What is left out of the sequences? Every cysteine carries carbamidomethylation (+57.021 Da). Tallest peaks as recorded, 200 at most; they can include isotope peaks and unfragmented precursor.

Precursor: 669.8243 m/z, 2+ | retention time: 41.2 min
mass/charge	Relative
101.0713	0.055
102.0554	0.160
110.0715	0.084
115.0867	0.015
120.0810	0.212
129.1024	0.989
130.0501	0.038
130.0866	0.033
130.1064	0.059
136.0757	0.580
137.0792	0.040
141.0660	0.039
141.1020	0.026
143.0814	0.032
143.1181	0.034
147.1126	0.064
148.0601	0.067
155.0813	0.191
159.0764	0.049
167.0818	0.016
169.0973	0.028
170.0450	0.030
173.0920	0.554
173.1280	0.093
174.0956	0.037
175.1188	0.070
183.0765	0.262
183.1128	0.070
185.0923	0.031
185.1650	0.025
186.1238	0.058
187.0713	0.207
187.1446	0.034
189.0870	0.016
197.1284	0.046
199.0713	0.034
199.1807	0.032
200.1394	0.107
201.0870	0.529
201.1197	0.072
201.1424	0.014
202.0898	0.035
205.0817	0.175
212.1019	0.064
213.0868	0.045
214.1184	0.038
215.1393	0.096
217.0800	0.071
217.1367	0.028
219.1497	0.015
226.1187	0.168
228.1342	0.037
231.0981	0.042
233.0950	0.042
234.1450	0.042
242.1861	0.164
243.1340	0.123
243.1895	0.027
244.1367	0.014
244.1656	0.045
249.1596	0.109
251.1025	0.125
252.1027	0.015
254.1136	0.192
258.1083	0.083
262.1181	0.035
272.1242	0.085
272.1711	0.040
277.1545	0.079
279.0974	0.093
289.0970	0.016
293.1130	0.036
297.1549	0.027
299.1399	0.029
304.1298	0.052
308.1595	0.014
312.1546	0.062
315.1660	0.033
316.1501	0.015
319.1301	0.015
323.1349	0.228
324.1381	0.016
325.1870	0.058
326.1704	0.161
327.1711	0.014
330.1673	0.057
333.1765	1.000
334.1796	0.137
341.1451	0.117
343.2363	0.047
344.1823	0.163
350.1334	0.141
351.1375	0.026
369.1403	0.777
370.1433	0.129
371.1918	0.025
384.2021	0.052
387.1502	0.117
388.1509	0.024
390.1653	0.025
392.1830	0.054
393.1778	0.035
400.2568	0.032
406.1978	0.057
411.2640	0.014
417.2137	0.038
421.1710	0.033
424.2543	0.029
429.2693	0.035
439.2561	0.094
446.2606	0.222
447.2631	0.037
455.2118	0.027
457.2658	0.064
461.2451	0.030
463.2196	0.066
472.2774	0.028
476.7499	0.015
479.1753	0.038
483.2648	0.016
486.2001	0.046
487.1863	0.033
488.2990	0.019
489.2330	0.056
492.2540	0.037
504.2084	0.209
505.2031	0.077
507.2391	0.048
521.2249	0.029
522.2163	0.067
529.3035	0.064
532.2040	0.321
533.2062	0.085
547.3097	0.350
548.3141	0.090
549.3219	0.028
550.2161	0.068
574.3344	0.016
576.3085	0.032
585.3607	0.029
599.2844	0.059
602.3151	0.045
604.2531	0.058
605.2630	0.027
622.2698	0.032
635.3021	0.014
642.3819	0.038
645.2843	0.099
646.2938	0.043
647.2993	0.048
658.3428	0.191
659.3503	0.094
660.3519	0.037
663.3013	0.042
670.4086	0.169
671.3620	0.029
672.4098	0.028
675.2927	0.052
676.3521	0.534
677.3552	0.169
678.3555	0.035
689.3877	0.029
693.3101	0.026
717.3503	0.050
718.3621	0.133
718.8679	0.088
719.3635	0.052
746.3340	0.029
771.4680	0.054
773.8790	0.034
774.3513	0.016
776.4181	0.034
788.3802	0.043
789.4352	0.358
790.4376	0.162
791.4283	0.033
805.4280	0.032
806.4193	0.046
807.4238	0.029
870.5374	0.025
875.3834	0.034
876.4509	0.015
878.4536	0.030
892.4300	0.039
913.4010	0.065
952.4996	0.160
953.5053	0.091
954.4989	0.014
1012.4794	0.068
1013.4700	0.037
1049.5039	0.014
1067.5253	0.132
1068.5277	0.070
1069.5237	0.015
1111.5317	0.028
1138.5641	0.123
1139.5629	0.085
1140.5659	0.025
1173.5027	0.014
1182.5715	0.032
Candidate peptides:
1) EAADYLETIKGE 99%
PTMs: none
Chemical formula: C58H91N13O23
Monoisotopic mass: 1337.6351 Da
Precursor error: -0.8 ppm
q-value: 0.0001
Source protein: NADH dehydrogenase [ubiquinone] 1 beta subcomplex subunit 5, mitochondrial (PSYICH_LOCUS14134, A0A9P0D599)
Location: 162-173
Interpreted peaks: 102.0554 is a1, 115.0867 is int. AA-CO, 130.0501 is y1-H2O, 136.0757 is Y immonium, 137.0792 is Y immonium M+1, 143.0814 is int. AA, 148.0601 is y1, 173.0920 is a2, 174.0956 is a2 M+1, 183.0765 is b2-H2O, 186.1238 is int. KG, 187.0713 is y2-H2O, 187.1446 is int. TI-CO, 197.1284 is int. TI-H2O, 201.0870 is b2, 202.0898 is b2 M+1, 205.0817 is y2, 213.0868 is int. ET-H2O, 215.1393 is int. TI, 231.0981 is int. ET, 242.1861 is int. IK, 243.1340 is int. LE, 243.1895 is int. IK M+1, 244.1367 is int. LE M+1, 249.1596 is int. YL-CO, 251.1025 is int. DY-CO, 254.1136 is b3-H2O, 258.1083 is int. AAD, 272.1242 is b3, 277.1545 is int. YL, 279.0974 is int. DY, 315.1660 is y3-H2O, 316.1501 is y3-NH3, 326.1704 is int. LET-H2O, 327.1711 is int. LET-H2O M+1, 330.1673 is y6-NH3^2, 333.1765 is y3, 334.1796 is y3 M+1, 343.2363 is int. TIK, 344.1823 is int. LET, 350.1334 is int. ADY, 351.1375 is int. ADY M+1, 369.1403 is b4-H2O, 370.1433 is b4-H2O M+1, 387.1502 is b4, 388.1509 is b4 M+1, 392.1830 is int. DYL, 400.2568 is int. TIKG, 406.1978 is int. YLE, 421.1710 is int. AADY, 446.2606 is y4, 447.2631 is y4 M+1, 457.2658 is int. LETI, 463.2196 is int. ADYL, 472.2774 is int. ETIK, 476.7499 is y8^2, 521.2249 is int. DYLE, 522.2163 is a5, 529.3035 is y5-H2O, 532.2040 is b5-H2O, 533.2062 is b5-H2O M+1, 547.3097 is y5, 548.3141 is y5 M+1, 549.3219 is y5 M+2, 550.2161 is b5, 635.3021 is a6, 645.2843 is b6-H2O, 646.2938 is b6-H2O M+1, 658.3428 is y6-H2O, 659.3503 is y6-H2O M+1, 660.3519 is y6-H2O M+2, 663.3013 is b6, 676.3521 is y6, 677.3552 is y6 M+1, 678.3555 is y6 M+2, 789.4352 is y7, 790.4376 is y7 M+1, 875.3834 is b8-H2O, 952.4996 is y8, 953.5053 is y8 M+1, 1067.5253 is y9, 1068.5277 is y9 M+1, 1069.5237 is y9 M+2, 1138.5641 is y10, 1139.5629 is y10 M+1, 1140.5659 is y10 M+2

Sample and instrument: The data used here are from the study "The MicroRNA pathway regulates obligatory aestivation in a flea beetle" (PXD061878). The sample comes from Psylliodes chrysocephalus. Experimental condition: material: whole body, adult females (pool of 4). The protease here was trypsin. These are HCD spectra acquired on Q Exactive.